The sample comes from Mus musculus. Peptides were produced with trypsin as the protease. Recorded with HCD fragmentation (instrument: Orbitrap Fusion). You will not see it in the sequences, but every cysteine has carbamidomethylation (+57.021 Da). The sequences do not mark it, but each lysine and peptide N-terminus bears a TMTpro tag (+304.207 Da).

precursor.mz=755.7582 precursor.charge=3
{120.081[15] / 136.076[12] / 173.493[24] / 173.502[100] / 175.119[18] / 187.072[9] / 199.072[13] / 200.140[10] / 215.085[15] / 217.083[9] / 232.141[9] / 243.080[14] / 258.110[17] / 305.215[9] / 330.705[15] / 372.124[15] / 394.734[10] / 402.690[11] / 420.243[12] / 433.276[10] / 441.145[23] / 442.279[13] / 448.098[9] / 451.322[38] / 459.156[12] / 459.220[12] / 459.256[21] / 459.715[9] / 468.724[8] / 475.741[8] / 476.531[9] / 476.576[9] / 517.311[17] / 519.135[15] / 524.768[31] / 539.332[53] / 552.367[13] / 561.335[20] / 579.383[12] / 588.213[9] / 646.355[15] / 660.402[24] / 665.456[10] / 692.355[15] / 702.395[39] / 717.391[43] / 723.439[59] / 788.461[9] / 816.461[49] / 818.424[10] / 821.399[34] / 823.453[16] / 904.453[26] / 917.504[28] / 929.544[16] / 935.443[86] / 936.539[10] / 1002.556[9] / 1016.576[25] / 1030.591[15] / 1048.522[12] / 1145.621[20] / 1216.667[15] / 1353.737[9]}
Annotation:
451.322  y1
579.383  y2
823.453  y4
936.539  y5
433.276  b1
561.335  b2
660.402  b3
788.461  b4
917.504  b5
1030.591  b6
305.215  tag ion
Putative peptide: QQVQELLGELDEQK, probability 99%
Mods: only the fixed ones
Chemical formula: C86[13C]14H167N21[15N]4O33
Calculated monoisotopic mass: 2264.2509 Da
Precursor mass error: +0.8 ppm
Intensity explained: 15%
Backbone bonds with an ion: 10 of 13
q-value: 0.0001
From protein: Epidermal growth factor receptor substrate 15 (Eps15, P42567)
Species: Mus musculus
Neutral mass: 2264.253 Da
Order not fixed by the main ion series: L7-E9, D11-E12
Looks chimeric with: DTNGENIAESLVAEGLATR/3 at m/z 755.40, with y1 175.119, y5 517.311, y6 646.355, b4 692.355, y7 717.391, y8 816.461, b5 821.399, y9 929.544, b6 935.443, y10 1016.576, b7 1048.522, y11 1145.621, y12 1216.667